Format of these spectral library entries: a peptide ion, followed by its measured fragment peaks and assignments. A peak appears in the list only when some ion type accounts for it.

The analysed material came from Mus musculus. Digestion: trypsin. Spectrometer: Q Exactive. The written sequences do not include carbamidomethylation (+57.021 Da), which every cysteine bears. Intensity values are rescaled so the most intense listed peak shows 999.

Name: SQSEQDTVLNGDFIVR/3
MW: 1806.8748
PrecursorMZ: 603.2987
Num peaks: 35
101.071 176 Q immonium
120.081 355 F immonium
172.071 131 internal-NG
175.119 502 y1
189.087 120 internal-SE-CO
198.087 94 b2-H2O
199.071 225 b2-NH3
216.098 581 b2
217.081 187 internal-SE
228.134 90 internal-LN
244.092 179 internal-QD
257.160 139 y2-NH3
274.187 241 y2
285.119 87 b3-H2O
287.098 135 internal-NGD
303.129 107 b3
327.129 256 internal-QSE-H2O
345.140 206 internal-QSE
387.270 202 y3
414.161 136 b4-H2O
432.171 112 b4
434.166 100 internal-NGDF
460.166 137 internal-SEQD
534.339 891 y4
543.202 124 b5-NH3
649.366 140 y5
675.255 92 b6
706.387 576 y6
758.292 159 b7-H2O
776.302 90 b7
803.402 284 y7-NH3
820.429 999 y7
916.487 219 y8-NH3
933.513 615 y8
1032.577 83 y9
Posterior probability: 0.99

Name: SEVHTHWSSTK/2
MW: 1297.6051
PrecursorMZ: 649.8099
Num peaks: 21
110.071 999 H immonium
129.102 325 y1-H2O
130.086 262 y1-NH3
147.113 319 y1
159.091 168 W immonium
189.087 336 a2
217.082 652 b2
237.134 156 internal-VH
239.113 221 internal-HT
248.159 133 y2
324.145 103 internal-HW
335.192 167 y3
422.224 175 y4
453.208 137 b4
483.232 174 y8-H2O++
492.238 144 y8++
554.258 102 b5
608.303 185 y5
745.361 227 y6
846.411 199 y7
983.466 137 y8
Posterior probability: 0.99

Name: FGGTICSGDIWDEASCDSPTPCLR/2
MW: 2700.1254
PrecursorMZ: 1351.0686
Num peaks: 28
120.081 390 F immonium
133.043 159 C(cam) immonium
175.119 370 y1
198.087 99 internal-GGT-H2O
205.097 246 b2
216.097 98 internal-GGT
258.090 113 internal-PC
262.118 122 b3
274.120 115 internal-IC
288.202 107 y2
335.171 124 a4
345.155 762 b4-H2O
363.165 288 b4
420.117 372 internal-CSGD
458.239 352 b5-H2O
528.260 215 y4-NH3
545.286 920 y4
646.332 109 y5
743.385 453 y6
830.417 999 y7
895.359 177 b9
945.439 113 y8
1105.472 139 y9
1192.503 333 y10
1263.544 251 y11
1392.585 186 y12
1507.615 240 y13
1693.691 277 y14
Posterior probability: 0.99

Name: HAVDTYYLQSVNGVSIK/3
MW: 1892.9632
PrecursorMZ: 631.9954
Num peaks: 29
101.071 93 Q immonium
110.072 186 H immonium
129.102 61 y1-H2O
130.086 63 y1-NH3
136.076 999 Y immonium
147.113 108 y1
172.071 44 internal-NG
181.108 46 a2
209.103 145 b2
242.150 45 internal-LQ
271.140 57 internal-VNG
290.161 42 b3-H2O
308.171 62 b3
347.228 149 y3
358.171 44 internal-SVNG
423.198 65 b4
503.318 52 y5
506.235 69 b5-H2O
524.246 95 b5
617.361 108 y6
659.312 59 a6
669.298 128 b6-H2O
687.309 240 b6
716.430 50 y7
803.461 146 y8
822.378 62 a7
850.372 168 b7
914.493 66 y9-NH3
931.519 49 y9
Posterior probability: 0.99

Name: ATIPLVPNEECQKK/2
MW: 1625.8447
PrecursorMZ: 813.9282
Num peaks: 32
129.102 86 y1-H2O
145.097 29 a2
147.113 33 y1
155.081 70 b2-H2O
173.092 95 b2
183.149 488 internal-IP-CO
211.144 999 internal-IP
212.103 48 internal-PN
244.092 25 internal-NE
268.165 133 b3-H2O
289.097 57 internal-CQ
310.212 255 internal-PLV
341.145 65 internal-PNE
365.218 44 b4-H2O
383.228 30 b4
403.265 26 y3
417.190 31 internal-CQK
470.188 65 internal-PNEE
516.742 98 y8++
563.296 70 y4
566.275 40 y9++
630.217 38 internal-PNEEC
671.344 32 y11++
671.844 40 y11++ 13C
692.340 62 y5
758.276 40 internal-PNEECQ
935.421 29 y7
1014.462 37 y8-H2O
1015.457 56 y8-NH3
1032.476 727 y8
1131.544 96 y9
1341.684 136 y11
Posterior probability: 0.99